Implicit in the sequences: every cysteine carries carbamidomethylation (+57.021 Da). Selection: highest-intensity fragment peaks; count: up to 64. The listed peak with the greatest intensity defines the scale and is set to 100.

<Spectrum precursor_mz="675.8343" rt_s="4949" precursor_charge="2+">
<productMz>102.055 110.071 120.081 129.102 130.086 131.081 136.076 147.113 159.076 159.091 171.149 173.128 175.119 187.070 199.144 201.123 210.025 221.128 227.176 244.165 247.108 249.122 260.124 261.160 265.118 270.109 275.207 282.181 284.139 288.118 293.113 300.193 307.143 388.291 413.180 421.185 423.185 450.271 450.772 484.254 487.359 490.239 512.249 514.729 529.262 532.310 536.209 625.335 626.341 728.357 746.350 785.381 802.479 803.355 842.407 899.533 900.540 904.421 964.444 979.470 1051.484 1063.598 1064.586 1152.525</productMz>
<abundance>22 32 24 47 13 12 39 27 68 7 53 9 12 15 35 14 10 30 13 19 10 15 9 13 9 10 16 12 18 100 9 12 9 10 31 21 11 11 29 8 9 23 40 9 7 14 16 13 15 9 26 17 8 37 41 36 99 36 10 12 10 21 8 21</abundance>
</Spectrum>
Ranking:
- VVTFTGPLDNCK	90%
Modifications: only the fixed ones
Theoretical neutral mass: 1349.6649 Da
Cleavages seen: 8 of 11
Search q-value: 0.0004
Precursor neutral mass: 1349.654 Da
Order not fixed by the main ion series: T5-G6, P7-L8
Explained peaks:
120.081	F immonium
129.102	y1-H2O
130.086	y1-NH3
147.113	y1
171.149	a2
199.144	b2
282.181	b3-H2O
300.193	b3
307.143	y2
421.185	y3
536.209	y4
746.350	y6
904.421	y8
1051.484	y9
1152.525	y10
Probably mixed in: TGEYPWEVIKK/2 at m/z 675.36, with b2 159.076, y2 275.207, b3 288.118, y3 388.291, y4 487.359, y6 802.479, y7 899.533

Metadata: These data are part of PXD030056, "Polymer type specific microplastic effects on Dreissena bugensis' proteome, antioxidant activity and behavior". The sample analysed here came from Dreissena rostriformis bugensis. Conditions of this sample: material: digestive gland. Proteins were proteolysed with trypsin. The mass spectrometer used for acquisition was Q Exactive HF-X.